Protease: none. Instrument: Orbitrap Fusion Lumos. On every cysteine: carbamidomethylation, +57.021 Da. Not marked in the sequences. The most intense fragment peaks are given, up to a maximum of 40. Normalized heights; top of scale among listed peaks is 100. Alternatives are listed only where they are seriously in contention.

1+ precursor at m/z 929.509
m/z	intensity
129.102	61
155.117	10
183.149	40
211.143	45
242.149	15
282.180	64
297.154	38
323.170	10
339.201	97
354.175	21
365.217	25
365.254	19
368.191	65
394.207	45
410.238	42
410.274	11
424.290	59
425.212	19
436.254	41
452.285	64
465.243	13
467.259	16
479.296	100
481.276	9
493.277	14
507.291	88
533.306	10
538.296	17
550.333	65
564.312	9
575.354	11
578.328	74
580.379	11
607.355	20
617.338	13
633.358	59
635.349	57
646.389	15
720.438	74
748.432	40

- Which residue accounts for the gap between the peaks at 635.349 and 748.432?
  The spacing comes out at 113.083. That corresponds to leucine or isoleucine (L/I), residue mass 113.084.

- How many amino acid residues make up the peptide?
  9 residues in total.

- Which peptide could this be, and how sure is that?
  (pyro)-QGKPLAGIY
Estimated confidence: firm, 99%
Alternatives: none

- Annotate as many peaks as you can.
  a5 479.30
int. PLAG 339.20
b5 507.29
b6 578.33
a8 720.44
a6 550.33
int. PLA 282.18
int. PLAGI 452.29
y6 633.36
b7 635.35
b4 394.21
b8 748.43
b3 297.15
a7 607.36
int. LAG 242.15
b7-H2O 617.34
int. KPLA 410.27